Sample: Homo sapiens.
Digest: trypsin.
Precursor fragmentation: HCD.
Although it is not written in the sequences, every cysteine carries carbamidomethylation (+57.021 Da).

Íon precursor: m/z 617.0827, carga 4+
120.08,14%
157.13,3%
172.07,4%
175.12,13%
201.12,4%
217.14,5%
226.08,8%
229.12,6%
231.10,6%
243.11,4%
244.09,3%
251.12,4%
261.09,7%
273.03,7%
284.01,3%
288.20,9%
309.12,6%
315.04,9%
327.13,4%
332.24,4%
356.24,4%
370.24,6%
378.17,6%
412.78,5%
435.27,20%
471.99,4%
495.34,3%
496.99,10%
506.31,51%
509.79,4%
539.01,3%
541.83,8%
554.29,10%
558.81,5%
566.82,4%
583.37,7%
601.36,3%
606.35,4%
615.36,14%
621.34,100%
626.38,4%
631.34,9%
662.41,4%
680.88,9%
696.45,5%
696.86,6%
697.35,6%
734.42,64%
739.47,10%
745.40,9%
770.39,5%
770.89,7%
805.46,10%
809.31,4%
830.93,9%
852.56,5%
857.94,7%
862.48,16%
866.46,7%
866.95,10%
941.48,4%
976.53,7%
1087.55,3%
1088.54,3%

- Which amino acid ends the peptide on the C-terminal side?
  It is arginine (R).

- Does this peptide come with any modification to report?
  No reportable modification.

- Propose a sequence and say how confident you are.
  RKPIMIITEFMENGALDAFLR
Conf.: near certain, 99%
Alternatives: none close

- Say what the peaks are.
  120.08 imm F
172.07 int NG
175.12 y1
201.12 int LD-CO
226.08 int EN-H2O
229.12 int LD
231.10 int TE
243.11 int NGA
244.09 int EN
261.09 int ME
288.20 y2
370.24 b6++
378.17 int TEF
435.27 y3
495.34 b4
506.31 y4
541.83 b9++
554.29 b14+++
606.35 b10-H2O++
615.36 b10++
621.34 y5
626.38 b5
680.88 b11++
734.42 y6
739.47 b6
745.40 b12++
805.46 y7
830.93 b14++
857.94 b15-NH3++
862.48 y8
866.46 b15++
866.95 b15++ iso1
976.53 y9
1087.55 y10-H2O
1088.54 y10-NH3

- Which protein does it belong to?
  Ephrin type-A receptor 1 (EPHA1, P21709), residues 695 to 715.